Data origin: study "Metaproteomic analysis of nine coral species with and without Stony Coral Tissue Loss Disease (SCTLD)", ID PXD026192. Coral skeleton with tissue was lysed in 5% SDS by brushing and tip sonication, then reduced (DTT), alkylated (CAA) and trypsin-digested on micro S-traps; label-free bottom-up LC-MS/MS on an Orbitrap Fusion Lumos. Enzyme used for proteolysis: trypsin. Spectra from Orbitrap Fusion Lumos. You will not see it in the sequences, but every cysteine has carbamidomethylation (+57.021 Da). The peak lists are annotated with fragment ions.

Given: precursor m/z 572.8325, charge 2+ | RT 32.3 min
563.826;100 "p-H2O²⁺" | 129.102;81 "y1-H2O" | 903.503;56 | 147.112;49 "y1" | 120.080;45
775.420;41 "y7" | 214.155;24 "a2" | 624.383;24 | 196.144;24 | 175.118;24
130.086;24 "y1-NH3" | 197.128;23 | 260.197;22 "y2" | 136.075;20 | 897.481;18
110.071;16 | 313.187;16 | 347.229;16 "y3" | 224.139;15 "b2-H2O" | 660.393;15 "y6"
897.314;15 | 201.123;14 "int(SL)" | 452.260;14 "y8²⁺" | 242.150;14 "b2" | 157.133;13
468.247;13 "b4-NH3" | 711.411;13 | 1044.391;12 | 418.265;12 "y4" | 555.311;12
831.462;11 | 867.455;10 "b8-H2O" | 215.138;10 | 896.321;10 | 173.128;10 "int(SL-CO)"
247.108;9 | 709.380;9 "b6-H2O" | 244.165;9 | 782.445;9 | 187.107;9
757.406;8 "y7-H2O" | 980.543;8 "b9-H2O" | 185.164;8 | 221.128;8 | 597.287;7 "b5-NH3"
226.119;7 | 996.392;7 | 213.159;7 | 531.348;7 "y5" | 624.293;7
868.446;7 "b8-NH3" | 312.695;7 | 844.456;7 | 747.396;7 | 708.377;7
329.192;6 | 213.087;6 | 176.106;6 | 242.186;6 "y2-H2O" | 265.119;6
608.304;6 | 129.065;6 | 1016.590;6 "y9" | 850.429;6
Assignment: QLKDEIASLK
Certainty: 0.99
Elemental formula: C50H89N13O17
Calculated monoisotopic mass: 1143.6499 Da
Precursor mass error: +0.4 ppm
Share of listed intensity explained: 51%
Bond coverage: 9 of 9
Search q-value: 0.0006